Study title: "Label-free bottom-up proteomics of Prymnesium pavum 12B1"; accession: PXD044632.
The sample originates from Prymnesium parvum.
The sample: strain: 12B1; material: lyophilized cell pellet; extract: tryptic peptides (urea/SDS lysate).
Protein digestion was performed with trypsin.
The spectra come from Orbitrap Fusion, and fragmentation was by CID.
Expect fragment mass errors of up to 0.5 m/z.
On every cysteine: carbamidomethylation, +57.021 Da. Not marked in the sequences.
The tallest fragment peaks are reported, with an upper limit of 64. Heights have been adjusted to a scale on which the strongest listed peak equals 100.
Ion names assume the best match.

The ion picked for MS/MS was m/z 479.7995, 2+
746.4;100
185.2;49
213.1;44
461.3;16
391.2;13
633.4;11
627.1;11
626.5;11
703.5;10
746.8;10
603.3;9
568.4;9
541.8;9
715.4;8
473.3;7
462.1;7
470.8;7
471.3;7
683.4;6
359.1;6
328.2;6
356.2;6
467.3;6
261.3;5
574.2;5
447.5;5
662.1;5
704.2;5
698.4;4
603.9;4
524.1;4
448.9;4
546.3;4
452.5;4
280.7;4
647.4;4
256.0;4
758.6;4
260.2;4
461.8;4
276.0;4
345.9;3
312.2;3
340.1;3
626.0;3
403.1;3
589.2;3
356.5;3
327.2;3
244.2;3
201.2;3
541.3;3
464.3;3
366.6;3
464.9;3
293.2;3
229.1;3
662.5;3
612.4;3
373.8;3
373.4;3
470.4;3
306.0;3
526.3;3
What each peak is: y2+ +PK at 244.2, y3+ +F at 391.2, y5+ +EL at 633.4, y6+ +L at 746.4, b2+ +LV at 213.1, b5+ +LEL at 568.4, b6+ +F at 715.4, a2+ at 185.2
Best candidate: LVLELFPK
Chance of being right: 80%
Competing matches: anything else 20%